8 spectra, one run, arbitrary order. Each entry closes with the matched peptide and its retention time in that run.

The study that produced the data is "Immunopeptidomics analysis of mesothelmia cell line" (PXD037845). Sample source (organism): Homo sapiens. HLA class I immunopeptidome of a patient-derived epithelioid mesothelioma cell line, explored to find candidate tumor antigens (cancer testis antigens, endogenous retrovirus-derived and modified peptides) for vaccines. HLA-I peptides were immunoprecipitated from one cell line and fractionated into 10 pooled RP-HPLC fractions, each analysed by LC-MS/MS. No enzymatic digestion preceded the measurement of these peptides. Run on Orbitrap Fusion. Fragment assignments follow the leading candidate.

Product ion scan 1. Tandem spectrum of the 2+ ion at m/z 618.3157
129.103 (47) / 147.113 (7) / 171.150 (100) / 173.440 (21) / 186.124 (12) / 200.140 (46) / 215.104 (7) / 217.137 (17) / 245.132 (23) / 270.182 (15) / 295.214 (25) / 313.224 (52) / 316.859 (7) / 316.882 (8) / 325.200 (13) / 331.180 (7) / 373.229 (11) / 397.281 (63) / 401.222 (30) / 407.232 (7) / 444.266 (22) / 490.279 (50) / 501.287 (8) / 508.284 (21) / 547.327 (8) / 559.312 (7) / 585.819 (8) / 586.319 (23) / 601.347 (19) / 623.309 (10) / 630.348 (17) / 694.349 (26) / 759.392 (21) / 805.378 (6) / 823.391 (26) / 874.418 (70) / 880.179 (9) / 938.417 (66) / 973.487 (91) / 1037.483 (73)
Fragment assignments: 147.113 is y(1) +K, 407.232 is y(3) +M[Oxidation]L, 508.284 is y(4) +T, 623.309 is y(5) +D, 694.349 is y(6) +A, 823.391 is y(7) +E, 938.417 is y(8) +D, 1037.483 is y(9) +V, 129.103 is y(1)-H2O, 490.279 is y(4)-H2O, 559.312 is y(5)-CH4SO, 630.348 is y(6)-CH4SO, 759.392 is y(7)-CH4SO, 805.378 is y(7)-H2O, 874.418 is y(8)-CH4SO, 973.487 is y(9)-CH4SO, 171.150 is a(2), 586.319 is prec-CH4SO 2+
Top candidate: VVVDEADTM[Oxidation]LK [99%]
RT (min): 37.9

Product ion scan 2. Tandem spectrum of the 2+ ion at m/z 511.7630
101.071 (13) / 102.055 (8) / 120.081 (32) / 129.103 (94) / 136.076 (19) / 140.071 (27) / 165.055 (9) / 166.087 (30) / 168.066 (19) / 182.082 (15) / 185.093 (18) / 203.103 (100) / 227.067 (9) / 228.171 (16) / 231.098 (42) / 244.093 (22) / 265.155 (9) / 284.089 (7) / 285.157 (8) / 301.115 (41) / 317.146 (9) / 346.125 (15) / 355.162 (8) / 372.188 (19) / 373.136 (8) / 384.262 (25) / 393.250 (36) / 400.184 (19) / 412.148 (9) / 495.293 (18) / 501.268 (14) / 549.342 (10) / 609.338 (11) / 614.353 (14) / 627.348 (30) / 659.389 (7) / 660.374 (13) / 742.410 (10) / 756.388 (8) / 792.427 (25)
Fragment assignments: 166.087 is y(1) +F, 265.155 is y(2) +V, 393.250 is y(3) +K, 549.342 is y(5) +GV, 792.427 is y(7) +DQ, 231.098 is b(2) +TE, 346.125 is b(3) +D, 660.374 is y(6)-NH3, 203.103 is a(2), 285.157 is QGV internal, 301.115 is DQG internal, 373.136 is EDQ internal, 384.262 is GVKV internal, 400.184 is DQGV internal, 101.071 is immonium Q, 102.055 is immonium E, 120.081 is immonium F
Top candidate: TEDQGVKVF [99%]
RT (min): 41.2

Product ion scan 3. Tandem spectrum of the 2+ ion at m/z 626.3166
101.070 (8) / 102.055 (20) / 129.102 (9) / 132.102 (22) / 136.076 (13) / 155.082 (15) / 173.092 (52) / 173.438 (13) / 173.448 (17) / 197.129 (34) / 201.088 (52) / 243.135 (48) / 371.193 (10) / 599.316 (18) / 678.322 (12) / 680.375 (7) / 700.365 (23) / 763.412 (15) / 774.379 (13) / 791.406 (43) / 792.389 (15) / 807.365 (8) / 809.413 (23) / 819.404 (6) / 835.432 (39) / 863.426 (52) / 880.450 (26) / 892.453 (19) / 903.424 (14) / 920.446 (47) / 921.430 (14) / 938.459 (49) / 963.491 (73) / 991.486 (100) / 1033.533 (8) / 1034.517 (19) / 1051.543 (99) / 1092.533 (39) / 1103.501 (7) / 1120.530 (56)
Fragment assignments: 132.102 is y(1) +I, 809.413 is y(6), 938.459 is y(7) +E, 1051.543 is y(8) +L, 201.088 is b(2) +AE, 599.316 is b(5) +LER, 700.365 is b(6) +T, 863.426 is b(7) +Y, 991.486 is b(8) +Q, 1120.530 is b(9) +E, 243.135 is y(2)-H2O, 371.193 is y(3)-H2O, 791.406 is y(6)-H2O, 792.389 is y(6)-NH3, 920.446 is y(7)-H2O, 921.430 is y(7)-NH3, 1033.533 is y(8)-H2O, 1034.517 is y(8)-NH3, 1103.501 is b(9)-NH3, 173.092 is a(2), 835.432 is a(7), 963.491 is a(8), 1092.533 is a(9), 101.070 is immonium Q, 102.055 is immonium E, 136.076 is immonium Y
Top candidate: AELERTYQEI [99%]
RT (min): 44.6

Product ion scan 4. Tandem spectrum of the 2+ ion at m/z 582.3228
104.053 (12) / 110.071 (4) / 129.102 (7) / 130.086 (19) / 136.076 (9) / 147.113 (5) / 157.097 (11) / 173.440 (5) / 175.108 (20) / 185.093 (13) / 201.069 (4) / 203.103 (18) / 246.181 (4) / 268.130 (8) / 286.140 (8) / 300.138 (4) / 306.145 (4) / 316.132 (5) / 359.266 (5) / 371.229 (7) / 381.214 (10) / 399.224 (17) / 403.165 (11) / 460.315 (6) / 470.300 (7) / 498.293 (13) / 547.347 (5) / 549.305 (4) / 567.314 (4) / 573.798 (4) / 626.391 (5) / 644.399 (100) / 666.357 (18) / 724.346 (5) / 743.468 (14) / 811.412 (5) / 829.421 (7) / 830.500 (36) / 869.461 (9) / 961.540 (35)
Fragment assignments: 147.113 is y(1) +K, 246.181 is y(2) +V, 359.266 is y(3) +L, 460.315 is y(4) +T, 547.347 is y(5) +S, 644.399 is y(6) +P, 743.468 is y(7) +V, 830.500 is y(8) +S, 961.540 is y(9) +M, 203.103 is b(2) +TT, 129.102 is y(1)-H2O, 130.086 is y(1)-NH3, 626.391 is y(6)-H2O, 185.093 is b(2)-H2O, 316.132 is b(3)-H2O, 403.165 is b(4)-H2O, 175.108 is a(2), 306.145 is a(3), 268.130 is PST-H2O internal, 286.140 is PST internal, 399.224 is PSTL internal, 498.293 is PSTLV internal, 104.053 is immonium M
Top candidate: TTMSVPSTLVK [99%]
RT (min): 46.8

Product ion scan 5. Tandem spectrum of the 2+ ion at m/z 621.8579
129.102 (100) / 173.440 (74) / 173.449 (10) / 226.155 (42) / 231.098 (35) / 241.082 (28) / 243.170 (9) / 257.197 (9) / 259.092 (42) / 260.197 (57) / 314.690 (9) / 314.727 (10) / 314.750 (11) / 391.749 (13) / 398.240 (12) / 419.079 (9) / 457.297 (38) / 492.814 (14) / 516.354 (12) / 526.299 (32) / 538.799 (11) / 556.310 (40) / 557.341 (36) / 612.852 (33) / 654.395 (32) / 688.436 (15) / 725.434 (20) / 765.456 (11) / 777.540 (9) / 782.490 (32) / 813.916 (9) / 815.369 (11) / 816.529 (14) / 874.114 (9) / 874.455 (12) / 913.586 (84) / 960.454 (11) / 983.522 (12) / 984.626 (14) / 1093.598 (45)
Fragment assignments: 260.197 is y(2) +KL, 516.354 is y(4) +QK, 688.436 is y(6) +TA, 816.529 is y(7) +K, 913.586 is y(8) +P, 457.297 is y(8) 2+, 984.626 is y(9) +A, 492.814 is y(9) 2+, 557.341 is y(10) 2+ +E, 259.092 is b(2) +EE, 983.522 is b(9), 556.310 is b(10) 2+ +K, 243.170 is y(2)-NH3, 241.082 is b(2)-H2O, 1093.598 is b(10)-H2O, 231.098 is a(2), 612.852 is prec-H2O 2+, 226.155 is PK internal, 257.197 is KK internal, 398.240 is APKT internal, 526.299 is PKTAQ internal, 654.395 is PKTAQK internal
Top candidate: EEAPKTAQKKL [99%]
RT (min): 20.2

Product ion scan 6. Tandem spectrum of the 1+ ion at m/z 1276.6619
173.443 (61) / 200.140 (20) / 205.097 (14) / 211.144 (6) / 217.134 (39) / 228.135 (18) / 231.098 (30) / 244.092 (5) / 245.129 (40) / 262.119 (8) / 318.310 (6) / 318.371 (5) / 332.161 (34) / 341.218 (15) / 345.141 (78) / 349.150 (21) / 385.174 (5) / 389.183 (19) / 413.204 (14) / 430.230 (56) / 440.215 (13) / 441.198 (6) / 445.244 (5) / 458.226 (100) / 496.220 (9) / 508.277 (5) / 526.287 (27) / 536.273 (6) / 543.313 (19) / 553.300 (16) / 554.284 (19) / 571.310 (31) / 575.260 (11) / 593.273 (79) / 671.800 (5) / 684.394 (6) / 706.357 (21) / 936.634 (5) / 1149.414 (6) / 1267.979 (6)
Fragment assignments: 205.097 is y(1) +W, 262.119 is y(2) +G, 349.150 is y(3) +S, 496.220 is y(4) +F, 593.273 is y(5) +P, 706.357 is y(6) +I, 231.098 is b(2) +TE, 345.141 is b(3) +N, 458.226 is b(4) +I, 571.310 is b(5) +I, 684.394 is b(6) +I, 575.260 is y(5)-H2O, 553.300 is b(5)-H2O, 554.284 is b(5)-NH3, 430.230 is a(4), 543.313 is a(5), 200.140 is NI-CO internal, 211.144 is IP internal, 217.134 is PF-CO internal, 228.135 is NI internal, 244.092 is EN internal, 245.129 is PF internal, 332.161 is PFS internal, 341.218 is NII internal, 389.183 is PFSG internal, 445.244 is IPFS internal
Top candidate: TENIIIPFSGW [99%]
RT (min): 109.6

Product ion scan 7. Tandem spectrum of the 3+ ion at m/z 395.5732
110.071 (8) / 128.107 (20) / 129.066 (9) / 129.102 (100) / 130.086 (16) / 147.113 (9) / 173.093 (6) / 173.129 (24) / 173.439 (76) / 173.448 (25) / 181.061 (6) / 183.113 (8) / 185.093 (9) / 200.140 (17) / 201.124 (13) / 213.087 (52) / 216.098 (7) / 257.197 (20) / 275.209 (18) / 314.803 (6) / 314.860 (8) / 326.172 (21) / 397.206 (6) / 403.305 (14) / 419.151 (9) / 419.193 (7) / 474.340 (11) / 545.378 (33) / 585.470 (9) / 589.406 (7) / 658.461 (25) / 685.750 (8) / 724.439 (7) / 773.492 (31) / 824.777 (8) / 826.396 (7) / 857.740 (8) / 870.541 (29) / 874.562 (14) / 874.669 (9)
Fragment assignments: 147.113 is y(1) +K, 275.209 is y(2) +K, 403.305 is y(3) +K, 474.340 is y(4) +A, 545.378 is y(5) +A, 658.461 is y(6) +I, 773.492 is y(7) +D, 870.541 is y(8) +P, 201.124 is b(2) +VT, 129.102 is y(1)-H2O, 130.086 is y(1)-NH3, 257.197 is y(2)-H2O, 183.113 is b(2)-H2O, 173.129 is a(2), 326.172 is PDI internal, 397.206 is PDIA internal
Top candidate: VTNPDIAAKKK [99%]
RT (min): 20.0

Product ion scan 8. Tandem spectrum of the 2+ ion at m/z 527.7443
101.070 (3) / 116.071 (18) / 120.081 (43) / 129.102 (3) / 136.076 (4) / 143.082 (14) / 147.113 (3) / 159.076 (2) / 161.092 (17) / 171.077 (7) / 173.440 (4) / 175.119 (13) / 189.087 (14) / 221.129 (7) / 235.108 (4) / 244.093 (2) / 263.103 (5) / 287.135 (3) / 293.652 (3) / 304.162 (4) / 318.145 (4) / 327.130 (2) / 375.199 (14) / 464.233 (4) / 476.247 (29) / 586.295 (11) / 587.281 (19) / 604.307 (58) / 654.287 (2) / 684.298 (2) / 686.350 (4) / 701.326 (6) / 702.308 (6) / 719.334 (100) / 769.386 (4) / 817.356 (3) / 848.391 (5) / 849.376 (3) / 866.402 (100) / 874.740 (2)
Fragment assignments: 175.119 is y(1) +R, 304.162 is y(2) +E, 375.199 is y(3) +A, 476.247 is y(4) +T, 604.307 is y(5) +Q, 719.334 is y(6) +D, 866.402 is y(7) +F, 189.087 is b(2) +ST, 287.135 is y(2)-NH3, 586.295 is y(5)-H2O, 587.281 is y(5)-NH3, 293.652 is y(5)-H2O 2+, 701.326 is y(6)-H2O, 702.308 is y(6)-NH3, 848.391 is y(7)-H2O, 849.376 is y(7)-NH3, 171.077 is b(2)-H2O, 318.145 is b(3)-H2O, 161.092 is a(2), 235.108 is FD-CO internal, 244.093 is DQ internal, 263.103 is FD internal, 101.070 is immonium Q, 120.081 is immonium F
Top candidate: STFDQTAER [99%]
RT (min): 24.2